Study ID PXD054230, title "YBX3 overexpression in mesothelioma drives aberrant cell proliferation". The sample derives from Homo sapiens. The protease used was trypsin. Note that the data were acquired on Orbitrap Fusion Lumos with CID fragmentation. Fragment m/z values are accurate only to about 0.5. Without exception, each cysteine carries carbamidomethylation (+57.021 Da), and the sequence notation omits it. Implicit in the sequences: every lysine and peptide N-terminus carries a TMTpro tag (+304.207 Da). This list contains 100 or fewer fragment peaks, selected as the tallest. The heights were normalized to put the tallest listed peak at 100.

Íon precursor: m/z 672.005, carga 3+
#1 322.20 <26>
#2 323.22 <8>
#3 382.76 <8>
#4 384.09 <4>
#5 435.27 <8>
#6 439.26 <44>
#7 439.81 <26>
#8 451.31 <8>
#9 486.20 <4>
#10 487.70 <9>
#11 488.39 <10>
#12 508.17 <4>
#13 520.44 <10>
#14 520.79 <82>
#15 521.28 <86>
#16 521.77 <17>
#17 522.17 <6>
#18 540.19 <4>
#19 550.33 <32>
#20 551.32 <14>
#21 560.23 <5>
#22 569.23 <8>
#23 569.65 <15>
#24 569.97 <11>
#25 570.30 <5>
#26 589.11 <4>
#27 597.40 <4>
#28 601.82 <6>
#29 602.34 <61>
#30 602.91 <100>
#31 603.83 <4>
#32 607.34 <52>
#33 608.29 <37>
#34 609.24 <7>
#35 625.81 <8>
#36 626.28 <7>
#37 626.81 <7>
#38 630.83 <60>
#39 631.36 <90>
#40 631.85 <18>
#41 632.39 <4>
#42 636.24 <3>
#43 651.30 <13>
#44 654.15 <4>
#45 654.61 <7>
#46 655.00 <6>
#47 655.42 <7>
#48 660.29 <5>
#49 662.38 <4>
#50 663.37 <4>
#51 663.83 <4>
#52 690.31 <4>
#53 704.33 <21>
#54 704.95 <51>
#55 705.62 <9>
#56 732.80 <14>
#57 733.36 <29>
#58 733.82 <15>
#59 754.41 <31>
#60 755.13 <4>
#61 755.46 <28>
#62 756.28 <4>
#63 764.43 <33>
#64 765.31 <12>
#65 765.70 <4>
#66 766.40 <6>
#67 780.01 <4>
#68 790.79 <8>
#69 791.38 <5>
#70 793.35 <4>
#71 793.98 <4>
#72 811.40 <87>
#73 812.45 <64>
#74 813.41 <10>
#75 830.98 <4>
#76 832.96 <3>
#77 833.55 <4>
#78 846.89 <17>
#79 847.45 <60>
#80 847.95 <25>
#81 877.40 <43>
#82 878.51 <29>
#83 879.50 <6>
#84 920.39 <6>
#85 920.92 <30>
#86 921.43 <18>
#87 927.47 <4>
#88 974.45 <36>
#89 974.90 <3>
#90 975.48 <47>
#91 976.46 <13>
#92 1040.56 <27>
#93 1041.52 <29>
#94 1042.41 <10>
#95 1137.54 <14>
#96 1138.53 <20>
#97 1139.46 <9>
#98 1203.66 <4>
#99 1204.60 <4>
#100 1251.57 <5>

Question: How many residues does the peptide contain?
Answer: A total of 14 residues.

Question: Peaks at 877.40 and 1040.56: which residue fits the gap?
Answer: Subtraction gives 163.16, which matches the residue mass of tyrosine (Y) (163.06).

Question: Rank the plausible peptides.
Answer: ADCILYYGFGDIFR
How sure: 99%

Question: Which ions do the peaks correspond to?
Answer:
811.40,y7
602.34,b7^2
630.83,b8^2
607.34,y5
877.40,b5
974.45,y8
764.43,b4
550.33,y4
754.41,y6
920.92,b13^2
878.51,b5 M+1
733.36,b10^2
1040.56,b6
322.20,y2
704.33,b9^2
846.89,b12^2
569.65,y9^2
1137.54,y9
551.32,y4 M+1
651.30,b3
765.31,b4 M+1
487.70,y8^2
435.27,y3
625.81,y10^2
1203.66,b7
1204.60,b7 M+1

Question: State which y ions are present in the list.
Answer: y2, y3, y4, y5, y6, y7, y8, y9 and y10.

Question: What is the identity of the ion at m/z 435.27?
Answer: m/z 435.27 represents y3, namely the last 3 residues (IFR), charge 1+.

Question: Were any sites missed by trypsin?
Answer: It has none.

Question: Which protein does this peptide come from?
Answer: ATP-dependent DNA helicase Q1 (RECQL, P46063), residues 412 to 425.